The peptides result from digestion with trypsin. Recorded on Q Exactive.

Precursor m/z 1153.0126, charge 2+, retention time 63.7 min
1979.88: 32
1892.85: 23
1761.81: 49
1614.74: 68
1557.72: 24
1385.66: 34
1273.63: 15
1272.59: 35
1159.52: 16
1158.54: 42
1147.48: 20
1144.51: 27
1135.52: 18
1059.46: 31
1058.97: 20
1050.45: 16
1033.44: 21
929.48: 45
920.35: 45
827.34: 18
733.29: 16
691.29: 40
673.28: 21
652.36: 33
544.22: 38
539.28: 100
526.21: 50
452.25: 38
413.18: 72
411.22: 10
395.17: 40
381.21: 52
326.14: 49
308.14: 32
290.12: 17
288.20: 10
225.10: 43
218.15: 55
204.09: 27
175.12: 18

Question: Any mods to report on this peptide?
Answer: No, nothing to report.

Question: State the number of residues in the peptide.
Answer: Peptide length = 22 residues.

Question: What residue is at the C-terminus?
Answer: Lysine, i.e. K.

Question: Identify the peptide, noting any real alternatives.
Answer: {"TSHSMFGGDLNGGDNYLSAYAK": "high"}

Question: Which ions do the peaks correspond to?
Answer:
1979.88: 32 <y19>
1892.85: 23 <y18>
1761.81: 49 <y17>
1614.74: 68 <y16>
1557.72: 24 <y15>
1385.66: 34 <y13>
1273.63: 15 <?>
1272.59: 35 <y12>
1159.52: 16 <?>
1158.54: 42 <y11>
1147.48: 20 <b11>
1144.51: 27 <?>
1135.52: 18 <?>
1059.46: 31 <?>
1058.97: 20 <y20(2+)>
1050.45: 16 <y20-NH3(2+)>
1033.44: 21 <b10>
929.48: 45 <y8>
920.35: 45 <b9>
827.34: 18 <b16(2+)>
733.29: 16 <?>
691.29: 40 <b6>
673.28: 21 <b6-H2O>
652.36: 33 <y6>
544.22: 38 <b5>
539.28: 100 <y5>
526.21: 50 <b5-H2O>
452.25: 38 <y4>
413.18: 72 <b4>
411.22: 10 <?>
395.17: 40 <b4-H2O>
381.21: 52 <y3>
326.14: 49 <b3>
308.14: 32 <b3-H2O>
290.12: 17 <?>
288.20: 10 <?>
225.10: 43 <internal SH>
218.15: 55 <y2>
204.09: 27 <?>
175.12: 18 <?>

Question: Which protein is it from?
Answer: Glucosylceramidase (DPMN_085471, A0A9D4BLY6), residues 183 to 204.

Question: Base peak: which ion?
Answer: At m/z 539.28 the ion is y5, which denotes the last 5 residues (SAYAK), charge 1+.